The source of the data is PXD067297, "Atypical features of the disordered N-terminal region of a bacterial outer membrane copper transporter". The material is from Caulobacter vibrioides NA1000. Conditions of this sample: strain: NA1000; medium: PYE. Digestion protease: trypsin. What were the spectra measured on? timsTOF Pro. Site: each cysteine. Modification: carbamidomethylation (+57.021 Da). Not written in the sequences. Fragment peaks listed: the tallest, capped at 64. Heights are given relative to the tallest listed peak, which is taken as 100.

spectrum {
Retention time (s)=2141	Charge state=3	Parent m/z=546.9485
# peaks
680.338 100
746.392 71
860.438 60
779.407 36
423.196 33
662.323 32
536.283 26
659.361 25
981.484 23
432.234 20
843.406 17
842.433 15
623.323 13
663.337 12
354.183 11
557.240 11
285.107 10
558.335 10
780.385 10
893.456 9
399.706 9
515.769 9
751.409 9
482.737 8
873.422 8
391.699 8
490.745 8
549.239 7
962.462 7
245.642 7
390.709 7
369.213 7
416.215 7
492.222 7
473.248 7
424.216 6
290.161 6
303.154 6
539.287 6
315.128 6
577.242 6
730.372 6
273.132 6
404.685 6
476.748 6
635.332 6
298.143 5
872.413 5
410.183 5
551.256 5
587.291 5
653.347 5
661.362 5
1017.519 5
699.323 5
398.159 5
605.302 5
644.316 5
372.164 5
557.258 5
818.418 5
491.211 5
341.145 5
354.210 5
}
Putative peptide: HAVDLSGVNSINWAR
Match confidence: 0.99
Alternative assignments: none
Error: -2.3 ppm; Share of listed intensity explained: 62%; Backbone bonds with an ion: 8 of 14; Source protein: Threonine synthase (CCNA_03510, A0A0H3CCG0); Organism: Caulobacter vibrioides; Neutral mass: 1637.824 Da; Residues whose order the peaks leave open: H1-D4, I11-N12, W13-R15
Fragment matches: y3 = 432.234; y5 = 659.361; y6 = 746.392; y7 = 860.438; b4 = 423.196; b5 = 536.283; b6 = 623.323; b7 = 680.338; b8 = 779.407; b9 = 893.456; b10^2+ = 490.745; y7-H2O = 842.433; y7-NH3 = 843.406; b3-H2O = 290.161; b6-H2O = 605.302; b6-H2O^2+ = 303.154; b7-H2O = 662.323; b10-H2O = 962.462; a8 = 751.409; internal-NWA = 372.164